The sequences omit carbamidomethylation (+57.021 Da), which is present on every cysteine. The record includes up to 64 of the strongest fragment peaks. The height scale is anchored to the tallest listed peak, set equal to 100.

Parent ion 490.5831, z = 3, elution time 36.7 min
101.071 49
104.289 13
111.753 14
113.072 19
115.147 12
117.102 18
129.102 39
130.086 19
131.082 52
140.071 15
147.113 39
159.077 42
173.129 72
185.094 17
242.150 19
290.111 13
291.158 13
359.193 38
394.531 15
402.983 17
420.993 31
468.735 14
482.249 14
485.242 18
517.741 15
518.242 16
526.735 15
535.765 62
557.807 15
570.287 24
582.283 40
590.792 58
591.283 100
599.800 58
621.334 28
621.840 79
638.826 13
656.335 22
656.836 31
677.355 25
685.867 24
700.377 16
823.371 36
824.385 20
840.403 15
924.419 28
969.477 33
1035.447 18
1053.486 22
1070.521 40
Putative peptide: ASIQTNERPNPDK (firm)
Modifications: none | Calculated monoisotopic mass: 1468.7270 Da | Mass error: +0.3 ppm | Intensity explained: 52% | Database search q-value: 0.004 | Protein match: Probable 2-methylcitrate dehydratase (PDH1, Q12428) | Location: 27-39 | Species: Saccharomyces cerevisiae | Observed mass: 1468.727 Da | Order not fixed by the main ion series: A1-S2, N6-R8, P9-N10, P11-D12
Fragment assignments:
101.071,imm Q
129.102,y1-H2O+
130.086,y1-NH3+
131.082,a2+
147.113,y1+
159.077,b2+
242.150,IQ internal
359.193,y3+
485.242,y8++
535.765,y9++
570.287,y5+
590.792,y10-H2O++
591.283,y10-NH3++
599.800,y10++
656.335,y11++
656.836,y11++ isotope
969.477,y8+
1053.486,y9-NH3+
1070.521,y9+

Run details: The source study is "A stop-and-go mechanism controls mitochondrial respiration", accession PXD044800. Organism: Saccharomyces cerevisiae. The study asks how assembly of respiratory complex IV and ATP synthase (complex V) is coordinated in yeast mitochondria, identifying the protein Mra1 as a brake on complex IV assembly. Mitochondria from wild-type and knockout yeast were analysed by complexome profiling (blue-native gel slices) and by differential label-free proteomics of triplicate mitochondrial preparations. Sample details: material: mitochondria. Protease used: trypsin. These spectra were measured on Orbitrap Exploris 480.